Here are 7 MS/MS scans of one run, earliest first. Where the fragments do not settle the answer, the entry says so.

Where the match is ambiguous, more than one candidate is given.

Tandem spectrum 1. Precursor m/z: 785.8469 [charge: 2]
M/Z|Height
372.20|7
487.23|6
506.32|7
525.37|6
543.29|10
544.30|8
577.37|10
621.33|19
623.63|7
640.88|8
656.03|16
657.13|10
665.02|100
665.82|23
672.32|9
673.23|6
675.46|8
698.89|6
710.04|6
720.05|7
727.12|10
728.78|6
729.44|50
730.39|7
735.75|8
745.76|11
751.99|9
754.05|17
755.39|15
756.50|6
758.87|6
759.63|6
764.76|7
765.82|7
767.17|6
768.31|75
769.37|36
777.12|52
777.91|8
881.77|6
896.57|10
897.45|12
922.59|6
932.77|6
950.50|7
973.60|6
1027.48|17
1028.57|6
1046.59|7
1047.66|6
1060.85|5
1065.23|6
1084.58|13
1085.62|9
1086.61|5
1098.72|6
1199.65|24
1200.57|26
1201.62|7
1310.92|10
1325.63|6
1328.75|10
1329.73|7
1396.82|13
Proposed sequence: LEEN(deam)GMQFDM(ox)LAR
How sure: 98%
Mass error: -0.7 ppm
Bonds covered: 11 of 12
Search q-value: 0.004
Observed mass: 1569.679 Da
Order not fixed by the main ion series: M10-L11
Peak annotations: y4 = 506.32; y5 = 621.33; y6 = 768.31; y7 = 896.57; y8 = 1027.48; y9 = 1084.58; y10 = 1199.65; y11 = 1328.75; y11(2+) = 665.02; y12(2+) = 729.44; b3 = 372.20; b4 = 487.23; b6 = 675.46; b8 = 950.50; b11 = 1325.63; b12 = 1396.82; y11-H2O(2+) = 656.03; a8 = 922.59; p-H2O(2+) = 777.12; y6 isotope = 769.37; y8 isotope = 1028.57; y9 isotope = 1085.62; y11 isotope = 1329.73

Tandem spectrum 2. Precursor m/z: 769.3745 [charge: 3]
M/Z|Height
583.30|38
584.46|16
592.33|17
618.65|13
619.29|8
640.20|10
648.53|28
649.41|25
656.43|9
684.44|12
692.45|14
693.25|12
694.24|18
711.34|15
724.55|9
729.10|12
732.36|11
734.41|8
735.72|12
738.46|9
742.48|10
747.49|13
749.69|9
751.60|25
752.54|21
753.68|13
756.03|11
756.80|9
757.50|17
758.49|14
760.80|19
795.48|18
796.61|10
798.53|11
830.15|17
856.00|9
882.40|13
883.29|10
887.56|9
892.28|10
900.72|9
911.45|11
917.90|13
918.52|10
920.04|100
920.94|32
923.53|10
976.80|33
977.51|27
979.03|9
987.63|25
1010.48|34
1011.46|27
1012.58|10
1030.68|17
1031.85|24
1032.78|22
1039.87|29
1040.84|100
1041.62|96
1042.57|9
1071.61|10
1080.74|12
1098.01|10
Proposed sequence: DLN(deam)QKNPNEEISQFDSISVK
How sure: 45%
Lower-ranked matches: DLNQKN(deam)PNEEISQFDSISVK [25%]; DLNQKNPN(deam)EEISQFDSISVK [15%]; DLNQ(deam)KNPNEEISQFDSISVK [10%]
The fragments leave the site open.
Observed mass: 2305.102 Da
Peak annotations under the best match: y6 = 648.53; y7 = 795.48; y8 = 923.53; y9 = 1010.48; b10(2+) = 592.33; b12(2+) = 692.45; b14(2+) = 830.15; b15(2+) = 887.56; b17(2+) = 987.63; b19(2+) = 1080.74; b10-H2O(2+) or b5-NH3 = 583.30; y7 isotope = 796.61; y9 isotope = 1011.46

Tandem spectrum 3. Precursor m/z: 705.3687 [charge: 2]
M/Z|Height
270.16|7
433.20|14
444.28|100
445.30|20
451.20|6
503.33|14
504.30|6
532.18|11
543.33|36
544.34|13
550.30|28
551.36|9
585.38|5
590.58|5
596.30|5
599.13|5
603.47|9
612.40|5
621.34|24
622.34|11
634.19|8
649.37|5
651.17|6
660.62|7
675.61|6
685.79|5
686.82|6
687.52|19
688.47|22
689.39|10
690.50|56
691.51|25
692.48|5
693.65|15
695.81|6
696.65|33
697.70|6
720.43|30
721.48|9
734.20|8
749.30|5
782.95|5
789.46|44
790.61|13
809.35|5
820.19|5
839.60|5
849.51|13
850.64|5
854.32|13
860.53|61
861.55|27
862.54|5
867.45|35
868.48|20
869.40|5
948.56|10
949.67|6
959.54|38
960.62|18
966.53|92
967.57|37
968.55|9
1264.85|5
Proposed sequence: N(deam)ATYVAVFVPAEK
How sure: 98%
Mass error: -0.7 ppm
Bonds covered: 7 of 12
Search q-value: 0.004
Observed mass: 1408.723 Da
Order not fixed by the main ion series: N1-A2, T3-Y4, P10-K13
Peak annotations: y4 = 444.28; y5 = 543.33; y6 = 690.50; y7 = 789.46; y8 = 860.53; y9 = 959.54; y11(2+) = 612.40; b4 = 451.20; b5 = 550.30; b6 = 621.34; b7 = 720.43; b8 = 867.45; b9 = 966.53; b3-H2O = 270.16; b4-H2O = 433.20; b5-H2O = 532.18; b8-H2O = 849.51; b9-H2O = 948.56; p-H2O(2+) = 696.65; y4 isotope = 445.30; y5 isotope = 544.34; b5 isotope = 551.36; b6 isotope = 622.34; y6 isotope = 691.51; b7 isotope = 721.48; y7 isotope = 790.61; b8-H2O isotope = 850.64; y8 isotope = 861.55; b8 isotope = 868.48; b9-H2O isotope = 949.67; y9 isotope = 960.62; b9 isotope = 967.57

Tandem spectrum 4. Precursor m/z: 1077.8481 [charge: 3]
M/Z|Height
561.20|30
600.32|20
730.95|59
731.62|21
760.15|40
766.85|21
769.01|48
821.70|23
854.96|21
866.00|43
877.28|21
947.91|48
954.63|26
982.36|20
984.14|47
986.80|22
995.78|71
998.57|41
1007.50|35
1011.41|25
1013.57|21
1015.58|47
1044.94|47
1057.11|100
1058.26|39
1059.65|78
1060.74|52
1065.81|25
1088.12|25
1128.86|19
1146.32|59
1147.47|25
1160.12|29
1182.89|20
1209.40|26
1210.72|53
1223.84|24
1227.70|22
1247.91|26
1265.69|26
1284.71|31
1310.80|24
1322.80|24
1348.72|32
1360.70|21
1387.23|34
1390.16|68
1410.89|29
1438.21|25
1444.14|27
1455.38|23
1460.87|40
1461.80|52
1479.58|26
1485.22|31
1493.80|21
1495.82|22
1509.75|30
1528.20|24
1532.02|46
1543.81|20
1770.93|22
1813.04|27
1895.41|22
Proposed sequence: AVAGM(ox)GQEGALTYLTGYAPSDQMEVLSGAAQK isolated at M+1
How sure: 55%
Observed mass: 3230.522 Da (M+1 peak)
Peak annotations: y6 = 561.20; y14 = 1460.87; y14(2+) = 730.95; y15 = 1532.02; b13 = 1265.69; b16(2+) = 769.01; b18 = 1770.93; b14-H2O = 1360.70; b15-H2O = 1461.80; b16-H2O(2+) or b8 = 760.15

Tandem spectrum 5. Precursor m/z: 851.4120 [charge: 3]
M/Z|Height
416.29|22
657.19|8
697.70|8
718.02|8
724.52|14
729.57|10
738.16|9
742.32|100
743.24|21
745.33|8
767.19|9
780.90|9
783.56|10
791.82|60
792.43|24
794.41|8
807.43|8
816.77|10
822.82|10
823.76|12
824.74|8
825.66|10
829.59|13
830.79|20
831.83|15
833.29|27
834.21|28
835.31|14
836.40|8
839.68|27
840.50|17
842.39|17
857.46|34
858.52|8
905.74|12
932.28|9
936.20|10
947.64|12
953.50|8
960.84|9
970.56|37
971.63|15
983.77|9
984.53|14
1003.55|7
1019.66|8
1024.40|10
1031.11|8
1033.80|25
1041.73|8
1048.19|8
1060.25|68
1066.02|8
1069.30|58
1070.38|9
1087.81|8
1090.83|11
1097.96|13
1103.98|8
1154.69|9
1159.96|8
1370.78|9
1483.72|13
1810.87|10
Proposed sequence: SM(ox)AVTFAEMGLTDLVLDPGTAPN(deam)GK
How sure: 80%
Lower-ranked matches: SMAVTFAEM(ox)GLTDLVLDPGTAPN(deam)GK [15%]
The fragments leave the site open.
Observed mass: 2551.214 Da
Peak annotations under the best match: y4 = 416.29; y9 = 857.46; y10 = 970.56; y23(2+) = 1159.96; b9 = 984.53; b11 = 1154.69; b13 = 1370.78; b14 = 1483.72; b15(2+) = 791.82; b17 = 1810.87; b20(2+) = 1033.80; b21(2+) = 1069.30; y10-NH3 = 953.50; b16-H2O(2+) = 839.68; b21-H2O(2+) = 1060.25; y8 or b14(2+) = 742.32; y9 isotope = 858.52; y10 isotope = 971.63

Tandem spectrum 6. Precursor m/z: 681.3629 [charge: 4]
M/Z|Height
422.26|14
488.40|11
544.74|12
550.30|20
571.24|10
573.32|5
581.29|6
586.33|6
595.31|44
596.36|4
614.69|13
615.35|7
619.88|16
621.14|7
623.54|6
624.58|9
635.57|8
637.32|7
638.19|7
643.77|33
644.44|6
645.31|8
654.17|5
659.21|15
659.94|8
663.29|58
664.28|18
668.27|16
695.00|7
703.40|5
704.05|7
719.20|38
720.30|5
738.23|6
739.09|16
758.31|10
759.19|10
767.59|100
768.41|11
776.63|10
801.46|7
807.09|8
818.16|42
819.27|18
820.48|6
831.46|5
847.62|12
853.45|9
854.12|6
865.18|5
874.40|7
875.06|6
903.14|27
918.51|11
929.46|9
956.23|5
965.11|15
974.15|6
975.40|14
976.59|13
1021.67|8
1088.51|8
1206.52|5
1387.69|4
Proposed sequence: VN(deam)AASEFVVGLTGAASATVEALIQQFK
How sure: 90%
Mass error: -0.0 ppm
Bonds covered: 12 of 26
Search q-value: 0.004
Observed mass: 2721.422 Da
Order not fixed by the main ion series: V1-E6, F7-V9, A15-E20, Q25-K27
Peak annotations: y3 = 422.26; y4 = 550.30; y5 = 663.29; y6 = 776.63; y7 = 847.62; y14(2+) = 739.09; y15(2+) = 767.59; y16(2+) = 818.16; y18(2+) = 903.14; b6 = 573.32; b9 = 918.51; b10 = 975.40; b11 = 1088.51; b12(2+) = 595.31; b14(2+) = 659.21; b21(2+) = 974.15; y5-H2O = 645.31; b8-H2O = 801.46; b20-H2O(2+) = 929.46; b21-H2O(2+) = 965.11; b22-H2O(2+) = 1021.67; y5 isotope = 664.28

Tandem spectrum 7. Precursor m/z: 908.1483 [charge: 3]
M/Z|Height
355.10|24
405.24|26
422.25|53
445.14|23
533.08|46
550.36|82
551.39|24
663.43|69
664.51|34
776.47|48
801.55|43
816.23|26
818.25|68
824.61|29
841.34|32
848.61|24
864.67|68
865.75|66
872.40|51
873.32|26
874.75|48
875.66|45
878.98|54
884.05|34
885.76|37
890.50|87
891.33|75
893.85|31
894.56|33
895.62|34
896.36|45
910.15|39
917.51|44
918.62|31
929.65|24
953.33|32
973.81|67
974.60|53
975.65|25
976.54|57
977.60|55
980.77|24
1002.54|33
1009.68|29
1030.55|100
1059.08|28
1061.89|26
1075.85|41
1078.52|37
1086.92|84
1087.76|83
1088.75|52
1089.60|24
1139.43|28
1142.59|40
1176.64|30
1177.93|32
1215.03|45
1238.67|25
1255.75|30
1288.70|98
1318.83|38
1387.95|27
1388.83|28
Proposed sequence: VN(deam)AASEFVVGLTGAASATVEALIQQFK
How sure: 30%
Observed mass: 2721.423 Da
Peak annotations: y3 = 422.25; y4 = 550.36; y5 = 663.43; y6 = 776.47; y8 = 976.54; y10 = 1176.64; y16(2+) = 818.25; y17(2+) = 874.75; y20(2+) = 1002.54; y21(2+) = 1075.85; b15 = 1388.83; b18(2+) = 824.61; b22(2+) = 1030.55; b25(2+) = 1215.03; b26(2+) = 1288.70; y3-NH3 = 405.24; b20-H2O(2+) = 929.65; y4 isotope = 551.39; y5 isotope = 664.51

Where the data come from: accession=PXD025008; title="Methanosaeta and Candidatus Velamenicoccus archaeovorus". Differential ultracentrifugation (10 000 S and 100 S), protein extraction, SDS-PAGE with 10 slices per lane, in-gel trypsin digestion, C18 ZipTip cleanup, Easy-nLC II nano-HPLC with LTQ Orbitrap Velos MS/MS. Conditions of this sample: run type: fraction series; organism: Methanosaeta and Candidatus Velamenicoccus archaeovorus (enrichment culture); material: cells; medium: methanogenic medium with limonene as carbon source; fraction: gel slice 01. The protein sample was treated with trypsin for digestion. MS instrument: LTQ Orbitrap Velos | fragmentation: CID. Low-resolution MS/MS; allow 0.5 m/z on fragment masses.